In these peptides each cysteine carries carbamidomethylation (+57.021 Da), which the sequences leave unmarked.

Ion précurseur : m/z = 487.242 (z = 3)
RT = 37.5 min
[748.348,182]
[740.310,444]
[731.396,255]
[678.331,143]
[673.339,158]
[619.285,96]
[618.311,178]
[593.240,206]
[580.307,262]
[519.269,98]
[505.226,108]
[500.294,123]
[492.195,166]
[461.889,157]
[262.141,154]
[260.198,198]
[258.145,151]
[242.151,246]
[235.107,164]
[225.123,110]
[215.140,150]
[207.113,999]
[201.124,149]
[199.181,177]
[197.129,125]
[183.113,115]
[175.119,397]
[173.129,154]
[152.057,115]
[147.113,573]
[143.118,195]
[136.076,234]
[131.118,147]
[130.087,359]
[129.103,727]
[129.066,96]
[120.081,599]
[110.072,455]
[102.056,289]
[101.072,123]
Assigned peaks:
- y1, 147.113
- y2, 260.198
- y8(2+), 500.294
- y9(2+), 580.307
- y11(2+), 673.339
- y1-H2O, 129.103
- y1-NH3, 130.087
- immonium E, 102.056
- immonium H, 110.072
- immonium F, 120.081
Peptide call: NGECFRADHLLK (strong)
Mods: only the fixed ones
Elemental formula: C62H98N20O19S
Monoisotopic mass: 1458.7038 Da
Backbone bonds with an ion: 5 of 11
Source protein: Glycine--tRNA ligase (GARS1, P41250)
Taxon: Homo sapiens

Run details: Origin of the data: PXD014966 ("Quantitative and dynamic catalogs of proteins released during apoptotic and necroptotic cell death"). Source organism: Homo sapiens. Digestion enzyme: trypsin. Fragmentation type: HCD.